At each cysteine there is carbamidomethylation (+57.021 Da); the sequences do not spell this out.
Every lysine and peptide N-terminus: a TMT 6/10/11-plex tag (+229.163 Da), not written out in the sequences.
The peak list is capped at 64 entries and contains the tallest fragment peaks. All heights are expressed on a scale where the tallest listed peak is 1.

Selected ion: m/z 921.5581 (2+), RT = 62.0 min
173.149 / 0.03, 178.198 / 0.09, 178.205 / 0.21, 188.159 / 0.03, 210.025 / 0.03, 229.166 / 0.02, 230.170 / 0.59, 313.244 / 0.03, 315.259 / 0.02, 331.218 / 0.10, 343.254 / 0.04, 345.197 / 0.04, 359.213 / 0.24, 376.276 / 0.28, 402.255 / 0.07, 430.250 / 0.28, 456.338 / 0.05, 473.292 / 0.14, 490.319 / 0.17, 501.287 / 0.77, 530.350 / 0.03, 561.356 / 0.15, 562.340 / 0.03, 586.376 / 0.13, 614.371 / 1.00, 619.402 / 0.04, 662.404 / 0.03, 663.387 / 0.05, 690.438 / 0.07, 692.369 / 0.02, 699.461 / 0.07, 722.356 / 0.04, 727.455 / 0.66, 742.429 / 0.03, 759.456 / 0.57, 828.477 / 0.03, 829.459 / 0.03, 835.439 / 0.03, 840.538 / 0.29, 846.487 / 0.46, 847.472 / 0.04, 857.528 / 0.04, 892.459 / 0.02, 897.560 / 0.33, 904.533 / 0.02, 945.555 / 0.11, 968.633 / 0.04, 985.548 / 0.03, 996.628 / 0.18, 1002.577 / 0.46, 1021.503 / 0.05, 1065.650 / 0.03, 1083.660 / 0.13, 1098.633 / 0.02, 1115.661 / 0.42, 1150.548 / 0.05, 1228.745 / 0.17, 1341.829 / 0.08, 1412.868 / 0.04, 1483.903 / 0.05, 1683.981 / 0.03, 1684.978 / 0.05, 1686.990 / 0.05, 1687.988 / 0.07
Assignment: EAALILGVSPTANK
How sure: confident
PTMs: only the fixed ones; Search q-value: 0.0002; Protein: Mitochondrial import inner membrane translocase subunit TIM14 (Dnajc19, Q9CQV7); Position in protein: 62-75; Order taken from the database: none
Fragment matches:
173.149 / 0.03 [unknown], 178.198 / 0.09 [unknown], 178.205 / 0.21 [unknown], 188.159 / 0.03 [unknown], 210.025 / 0.03 [unknown], 229.166 / 0.02 [unknown], 230.170 / 0.59 [intact tag], 313.244 / 0.03 [unknown], 315.259 / 0.02 [unknown], 331.218 / 0.10 [a(1)], 343.254 / 0.04 [unknown], 345.197 / 0.04 [unknown], 359.213 / 0.24 [b(1)], 376.276 / 0.28 [y(1)], 402.255 / 0.07 [a(2)], 430.250 / 0.28 [b(2)], 456.338 / 0.05 [unknown], 473.292 / 0.14 [a(3)], 490.319 / 0.17 [y(2)], 501.287 / 0.77 [b(3)], 530.350 / 0.03 [unknown], 561.356 / 0.15 [y(3)], 562.340 / 0.03 [unknown], 586.376 / 0.13 [a(4)], 614.371 / 1.00 [b(4)], 619.402 / 0.04 [unknown], 662.404 / 0.03 [y(4)], 663.387 / 0.05 [unknown], 690.438 / 0.07 [unknown], 692.369 / 0.02 [unknown], 699.461 / 0.07 [a(5)], 722.356 / 0.04 [unknown], 727.455 / 0.66 [b(5)], 742.429 / 0.03 [y(5)-NH3], 759.456 / 0.57 [y(5)], 828.477 / 0.03 [y(6)-H2O], 829.459 / 0.03 [y(6)-NH3], 835.439 / 0.03 [unknown], 840.538 / 0.29 [b(6)], 846.487 / 0.46 [y(6)], 847.472 / 0.04 [unknown], 857.528 / 0.04 [unknown], 892.459 / 0.02 [unknown], 897.560 / 0.33 [b(7)], 904.533 / 0.02 [unknown], 945.555 / 0.11 [y(7)], 968.633 / 0.04 [a(8)], 985.548 / 0.03 [y(8)-NH3], 996.628 / 0.18 [b(8)], 1002.577 / 0.46 [y(8)], 1021.503 / 0.05 [unknown], 1065.650 / 0.03 [b(9)-H2O], 1083.660 / 0.13 [b(9)], 1098.633 / 0.02 [y(9)-NH3], 1115.661 / 0.42 [y(9)], 1150.548 / 0.05 [unknown], 1228.745 / 0.17 [y(10)], 1341.829 / 0.08 [y(11)], 1412.868 / 0.04 [y(12)], 1483.903 / 0.05 [y(13)], 1683.981 / 0.03 [unknown], 1684.978 / 0.05 [unknown], 1686.990 / 0.05 [unknown], 1687.988 / 0.07 [unknown]

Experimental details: The specimen is from Mus musculus. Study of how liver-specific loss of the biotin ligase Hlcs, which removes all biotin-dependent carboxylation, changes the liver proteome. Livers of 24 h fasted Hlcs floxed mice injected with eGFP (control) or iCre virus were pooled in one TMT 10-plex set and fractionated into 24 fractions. Sample details: run type: fraction series; material: liver; genotype: Hlcs floxed; time: 24 h fasted; tmt mix: eGFP-injected control and iCre-injected Hlcs liver knockout; fraction: 10. Enzyme: trypsin. Instrument used: Orbitrap Fusion Lumos. Fragmentation used: HCD.